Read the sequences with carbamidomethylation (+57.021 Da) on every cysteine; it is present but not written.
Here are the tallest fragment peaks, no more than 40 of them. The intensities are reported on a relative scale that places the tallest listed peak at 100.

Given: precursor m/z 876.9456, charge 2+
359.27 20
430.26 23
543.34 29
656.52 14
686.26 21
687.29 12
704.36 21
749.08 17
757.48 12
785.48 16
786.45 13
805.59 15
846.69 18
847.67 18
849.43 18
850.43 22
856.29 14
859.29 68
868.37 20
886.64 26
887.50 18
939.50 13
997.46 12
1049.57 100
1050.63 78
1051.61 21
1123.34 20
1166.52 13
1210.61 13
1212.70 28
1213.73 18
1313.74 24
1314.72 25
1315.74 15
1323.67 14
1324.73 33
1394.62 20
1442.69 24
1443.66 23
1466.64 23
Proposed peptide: YFETYYTELLAAIR, 99%
PTMs: none; Molecular formula: C84H121N17O24; Monoisotopic mass: 1751.8770 Da; Mass error: -0.2 ppm; Matched intensity: 61%; Bonds covered: 10 of 13; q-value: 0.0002; Precursor neutral mass: 1751.877 Da; Order taken from the database: Y1-F2, A12-R14
Ion assignments: 359.27 [y3], 430.26 [y4], 543.34 [y5], 656.52 [y6], 686.26 [b5-H2O], 687.29 [b5-H2O+i], 704.36 [b5], 785.48 [y7], 849.43 [b6-H2O], 886.64 [y8], 887.50 [y8+i], 1049.57 [y9], 1050.63 [y9+i], 1210.61 [b9], 1212.70 [y10], 1213.73 [y10+i], 1313.74 [y11], 1314.72 [y11+i], 1323.67 [b10], 1394.62 [b11], 1442.69 [y12], 1443.66 [y12+i]

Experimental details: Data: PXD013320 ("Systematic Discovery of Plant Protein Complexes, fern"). The origin of the sample is Ceratopteris richardii. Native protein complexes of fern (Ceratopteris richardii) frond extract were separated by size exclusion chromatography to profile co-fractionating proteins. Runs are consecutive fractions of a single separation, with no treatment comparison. Recorded for this sample: run type: fraction series; material: frond extract; extract: native extract, size exclusion chromatography. Digested with trypsin. The data come from Orbitrap Fusion. Expect fragment mass errors of up to 0.5 m/z.